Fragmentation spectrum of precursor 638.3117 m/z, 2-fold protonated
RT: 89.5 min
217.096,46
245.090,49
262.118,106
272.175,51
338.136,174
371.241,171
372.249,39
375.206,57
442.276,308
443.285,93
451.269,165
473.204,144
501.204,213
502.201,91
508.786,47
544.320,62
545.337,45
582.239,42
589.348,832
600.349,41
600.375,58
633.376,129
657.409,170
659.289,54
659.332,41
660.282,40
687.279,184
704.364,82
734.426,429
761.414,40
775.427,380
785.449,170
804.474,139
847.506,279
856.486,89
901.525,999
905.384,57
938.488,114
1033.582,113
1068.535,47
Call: (-17.03)-QPEYWFAVPR
How sure: 0.99
Modified residues: cyclisation to pyroglutamate on the N-terminus
Elemental formula: C63H82N14O15
Monoisotopic mass: 1274.6084 Da
Error: +0.3 ppm
Share of listed intensity explained: 42%
From protein: Nuclear receptor coactivator 7 (NCOA7, Q8NI08)
Species: Homo sapiens
Residues the ladder does not order: Q1-E3, P9-R10
Annotation: 589.35 y5; 775.43 y6; 442.28 y4; 501.20 b4; 687.28 b5; 338.14 b3; 371.24 y3; 473.20 a4; 938.49 y7; 905.38 b7; 659.29 a5; 272.18 y2

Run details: The sample derives from Homo sapiens. Sample details: material: cerebral cortex; clinical group: chronic traumatic encephalopathy; extract: sarkosyl-insoluble fraction. Digestion of the proteins employed trypsin. Instrument: timsTOF Pro.